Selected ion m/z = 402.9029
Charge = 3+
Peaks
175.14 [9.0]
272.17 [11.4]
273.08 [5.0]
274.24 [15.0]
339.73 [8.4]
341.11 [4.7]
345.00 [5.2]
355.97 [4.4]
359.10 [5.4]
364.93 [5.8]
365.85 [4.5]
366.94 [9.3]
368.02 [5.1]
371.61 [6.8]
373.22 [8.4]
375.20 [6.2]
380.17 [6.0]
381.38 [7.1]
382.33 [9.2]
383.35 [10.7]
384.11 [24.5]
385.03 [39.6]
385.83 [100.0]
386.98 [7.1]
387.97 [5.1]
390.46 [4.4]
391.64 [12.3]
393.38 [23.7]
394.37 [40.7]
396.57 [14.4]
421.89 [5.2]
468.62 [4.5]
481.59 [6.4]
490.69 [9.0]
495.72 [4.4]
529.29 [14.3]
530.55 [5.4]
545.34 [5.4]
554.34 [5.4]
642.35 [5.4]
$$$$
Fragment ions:
* 175.14 = y1+ +R
* 529.29 = y4+ +LIQ
* 642.35 = y5+ +I
* 385.83 = y6++ +K
* 554.34 = y9++ +GS[Phospho]L
* 339.73 = b6++
* 396.57 = b7++ +L
* 274.24 = b5-H2O++
Sequence: VGS[Phospho]LKILIQR
Est. probability: 95%
PTMs: phosphorylation on S3; Elemental formula: C51H96N15O16P; Monoisotopic mass: 1205.6897 Da; Precursor error: -2.3 ppm; Precursor neutral mass: 1205.687 Da

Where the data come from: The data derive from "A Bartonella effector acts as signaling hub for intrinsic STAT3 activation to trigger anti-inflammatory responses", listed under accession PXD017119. Species sampled: Mus musculus. Conditions of this sample: strain: JAWS II; extract: TiO2 phosphopeptide enrichment. Mass spectrometer used: LTQ Orbitrap Elite. Low-resolution MS/MS; allow 0.5 m/z on fragment masses.